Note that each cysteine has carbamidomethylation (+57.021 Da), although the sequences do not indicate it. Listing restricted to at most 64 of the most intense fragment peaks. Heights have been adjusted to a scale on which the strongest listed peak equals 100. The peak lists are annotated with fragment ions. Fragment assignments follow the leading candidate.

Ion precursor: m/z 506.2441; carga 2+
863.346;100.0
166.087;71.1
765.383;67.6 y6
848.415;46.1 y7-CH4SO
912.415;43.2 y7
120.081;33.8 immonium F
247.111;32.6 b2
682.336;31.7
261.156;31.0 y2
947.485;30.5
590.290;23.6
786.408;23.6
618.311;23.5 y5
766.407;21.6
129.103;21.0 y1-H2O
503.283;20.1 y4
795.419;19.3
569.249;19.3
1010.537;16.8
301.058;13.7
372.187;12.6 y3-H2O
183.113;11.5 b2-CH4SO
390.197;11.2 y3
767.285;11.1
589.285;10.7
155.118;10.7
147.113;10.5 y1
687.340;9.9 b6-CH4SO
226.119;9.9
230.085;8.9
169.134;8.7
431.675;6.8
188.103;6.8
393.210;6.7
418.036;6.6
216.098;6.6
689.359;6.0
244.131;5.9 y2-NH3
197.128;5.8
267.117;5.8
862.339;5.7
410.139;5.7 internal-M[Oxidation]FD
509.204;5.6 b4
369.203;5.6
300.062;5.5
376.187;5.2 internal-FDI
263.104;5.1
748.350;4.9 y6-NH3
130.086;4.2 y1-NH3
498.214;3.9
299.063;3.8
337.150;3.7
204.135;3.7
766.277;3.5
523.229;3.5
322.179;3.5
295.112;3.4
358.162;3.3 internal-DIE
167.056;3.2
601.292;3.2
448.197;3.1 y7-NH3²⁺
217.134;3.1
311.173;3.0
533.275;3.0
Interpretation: VM[Oxidation]FDIENK (99%)
Modifications: oxidation on M2
Elemental formula: C44H70N10O15S
Calculated mass: 1010.4743 Da
Error: -0.6 ppm
Intensity explained: 43%
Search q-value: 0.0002
Protein: Serine hydroxymethyltransferase (LOC113491873, A0A7E5V9B9)
Protein positions: 318-325
Neutral mass: 1010.474 Da

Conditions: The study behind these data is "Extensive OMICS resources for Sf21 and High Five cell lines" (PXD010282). The study's record names Spodoptera frugiperda and Trichoplusia ni. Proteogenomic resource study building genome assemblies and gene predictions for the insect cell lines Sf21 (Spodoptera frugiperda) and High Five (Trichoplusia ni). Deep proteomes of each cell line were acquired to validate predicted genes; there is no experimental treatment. Sample details: strain: High Five; material: cells; extract: tryptic peptides, high pH reversed-phase prefractionated; method: MaxQuant Andromeda peak list, HCD FTMS. enzyme=trypsin. Peaks come from MaxQuant's processed lists, in which most multiply charged fragments are given as 1+.